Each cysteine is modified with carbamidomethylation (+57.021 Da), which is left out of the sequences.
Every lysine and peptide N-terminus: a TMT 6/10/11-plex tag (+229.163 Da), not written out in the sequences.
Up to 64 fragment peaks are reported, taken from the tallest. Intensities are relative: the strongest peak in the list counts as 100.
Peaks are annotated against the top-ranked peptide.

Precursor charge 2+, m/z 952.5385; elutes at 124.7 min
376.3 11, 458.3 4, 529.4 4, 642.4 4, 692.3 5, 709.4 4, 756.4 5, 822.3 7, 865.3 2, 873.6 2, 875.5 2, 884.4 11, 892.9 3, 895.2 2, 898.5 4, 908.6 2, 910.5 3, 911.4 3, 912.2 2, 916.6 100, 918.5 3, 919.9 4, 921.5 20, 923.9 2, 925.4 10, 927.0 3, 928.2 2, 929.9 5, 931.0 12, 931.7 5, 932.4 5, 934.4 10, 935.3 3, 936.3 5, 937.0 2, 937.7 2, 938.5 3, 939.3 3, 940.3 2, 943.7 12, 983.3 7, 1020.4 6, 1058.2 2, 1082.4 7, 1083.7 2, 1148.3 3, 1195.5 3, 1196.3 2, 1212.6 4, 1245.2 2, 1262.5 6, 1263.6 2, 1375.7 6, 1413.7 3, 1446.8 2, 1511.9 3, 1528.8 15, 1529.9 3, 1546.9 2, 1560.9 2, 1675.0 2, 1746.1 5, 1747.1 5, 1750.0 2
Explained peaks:
mz,ion
376.3,y(1)
458.3,b(2)
529.4,b(3)
642.4,b(4)
692.3,y(3)-17
709.4,y(3)
756.4,b(5)
822.3,y(4)
884.4,b(6)
921.5,y(5)
943.7,p-18(2+)
1020.4,y(6)
1082.4,b(8)
1195.5,b(9)
1196.3,b(9) isotope
1375.7,y(9)
1413.7,b(10)
1446.8,y(10)
1511.9,b(11)-17
1528.8,b(11)
1529.9,b(11) isotope
1560.9,y(11)
Putative peptide: NNALNQVVLW(+31.99)DK
Reliability: 0.90
Competing matches: nothing close
Molecular formula: C79[13C]8H140N20[15N]2O25
Explained intensity: 35%
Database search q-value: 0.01
Protein: Signal peptidase complex subunit 3 (SPCS3, P61009)
Taxon: Homo sapiens
Order not shown by the fragments: none

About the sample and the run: This sample is of Homo sapiens origin. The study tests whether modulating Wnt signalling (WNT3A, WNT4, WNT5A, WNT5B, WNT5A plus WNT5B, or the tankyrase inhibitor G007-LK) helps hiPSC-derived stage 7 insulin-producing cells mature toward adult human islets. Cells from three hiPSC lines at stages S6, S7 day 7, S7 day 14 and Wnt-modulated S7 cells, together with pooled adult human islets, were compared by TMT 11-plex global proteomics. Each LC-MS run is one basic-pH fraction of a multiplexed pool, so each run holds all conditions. Recorded for this sample: run type: fraction series; material: hiPSC-derived pancreatic endocrine cells and adult pancreatic islets (mixed in TMT pool); extract: basic pH reversed-phase peptide fraction. Digested with trypsin. Acquired on Orbitrap Fusion with CID. Low-resolution MS/MS; allow 0.5 m/z on fragment masses.